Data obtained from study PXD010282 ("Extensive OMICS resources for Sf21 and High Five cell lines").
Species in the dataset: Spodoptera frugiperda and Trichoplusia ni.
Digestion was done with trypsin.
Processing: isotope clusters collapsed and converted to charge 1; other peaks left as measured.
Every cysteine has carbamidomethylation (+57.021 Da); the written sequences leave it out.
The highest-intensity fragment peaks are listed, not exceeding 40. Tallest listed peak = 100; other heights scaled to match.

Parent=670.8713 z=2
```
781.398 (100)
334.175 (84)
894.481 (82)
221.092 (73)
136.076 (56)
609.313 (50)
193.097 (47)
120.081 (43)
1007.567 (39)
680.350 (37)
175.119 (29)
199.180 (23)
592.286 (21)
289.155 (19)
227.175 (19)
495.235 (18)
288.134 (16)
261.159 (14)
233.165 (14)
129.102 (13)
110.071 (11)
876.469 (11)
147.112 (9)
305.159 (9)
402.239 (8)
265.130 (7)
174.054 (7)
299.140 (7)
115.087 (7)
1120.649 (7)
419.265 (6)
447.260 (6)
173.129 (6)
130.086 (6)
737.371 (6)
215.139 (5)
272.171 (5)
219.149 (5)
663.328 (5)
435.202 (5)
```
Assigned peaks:
175.119	y(1)+ +R
609.313	y(4)+ +PW(+3.99)F
680.350	y(5)+ +A
781.398	y(6)+ +T
894.481	y(7)+ +L
1007.567	y(8)+ +L
1120.649	y(9)+ +L
221.092	b(2)+ +GY
334.175	b(3)+ +L
447.260	b(4)+ +L
305.159	y(2)-NH3+
495.235	y(3)-NH3+
592.286	y(4)-NH3+
663.328	y(5)-NH3+
876.469	y(7)-H2O+
193.097	a(2)+
419.265	a(4)+
199.180	internal LL-CO
215.139	internal LT
227.175	internal LL
288.134	internal PW(+3.99)
435.202	internal PW(+3.99)F
120.081	imm(F)
136.076	imm(Y)
First choice: GYLLLTAPW(+3.99)FR [good]
Theoretical neutral mass: 1339.7289 Da
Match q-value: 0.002
Residues the ladder does not order: G1-Y2, P8-F10